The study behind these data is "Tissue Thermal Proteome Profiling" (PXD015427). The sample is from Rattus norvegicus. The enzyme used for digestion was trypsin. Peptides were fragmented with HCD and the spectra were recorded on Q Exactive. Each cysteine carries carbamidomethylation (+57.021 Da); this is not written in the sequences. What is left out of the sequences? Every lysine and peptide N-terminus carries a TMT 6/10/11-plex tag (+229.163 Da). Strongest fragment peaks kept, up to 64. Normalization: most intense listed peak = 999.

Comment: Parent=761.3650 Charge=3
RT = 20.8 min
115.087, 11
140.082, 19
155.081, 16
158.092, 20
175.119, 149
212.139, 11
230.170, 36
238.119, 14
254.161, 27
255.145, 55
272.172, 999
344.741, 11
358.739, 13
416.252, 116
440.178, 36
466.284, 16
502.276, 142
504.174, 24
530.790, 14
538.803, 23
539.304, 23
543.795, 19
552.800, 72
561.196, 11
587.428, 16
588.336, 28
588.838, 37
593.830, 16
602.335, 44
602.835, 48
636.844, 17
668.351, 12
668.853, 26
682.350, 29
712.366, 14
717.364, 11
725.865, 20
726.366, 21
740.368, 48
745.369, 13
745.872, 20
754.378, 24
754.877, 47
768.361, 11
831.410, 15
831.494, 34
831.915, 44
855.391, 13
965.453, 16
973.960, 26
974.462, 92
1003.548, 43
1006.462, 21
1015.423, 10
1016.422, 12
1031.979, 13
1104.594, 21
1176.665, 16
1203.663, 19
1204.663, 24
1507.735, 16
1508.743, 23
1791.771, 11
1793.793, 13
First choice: KEDGDTVCSGPGM(+15.99)SDPR (0.99)
Modifications: oxidation on M13; Theoretical neutral mass: 2281.0720 Da; Bond coverage: 12 of 16; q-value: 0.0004; Source protein: CLIP-associating protein 2 (Clasp2, Q99JD4); Protein positions: 961-977; Measured neutral mass: 2281.073 Da; Order not shown by the fragments: G4-D5, P11-G12, M13-D15
Ion assignments:
internal GP	155.081
y1-NH3	158.092
y1	175.119
whole tag	230.170
y2-H2O	254.161
y2-NH3	255.145
y2	272.172
b2^2+	358.739
b3^2+	416.252
b5^2+	502.276
internal PGM(+15.99)SD	504.174
b6-H2O^2+	543.795
b6^2+	552.800
b1	587.428
b7^2+	602.335
b7^2+ iso1	602.835
b8^2+	682.350
b9^2+	725.865
b9^2+ iso1	726.366
b10-H2O^2+	745.369
b10-H2O^2+ iso1	745.872
b10^2+	754.378
y8-CH4SO	768.361
b12^2+	831.410
b3	831.494
y9-CH4SO	855.391
b5	1003.548
y10-CH4SO	1015.423
y10-CH4SO iso1	1016.422
b6	1104.594
b7	1203.663
b7 iso1	1204.663
b10	1507.735
b10 iso1	1508.743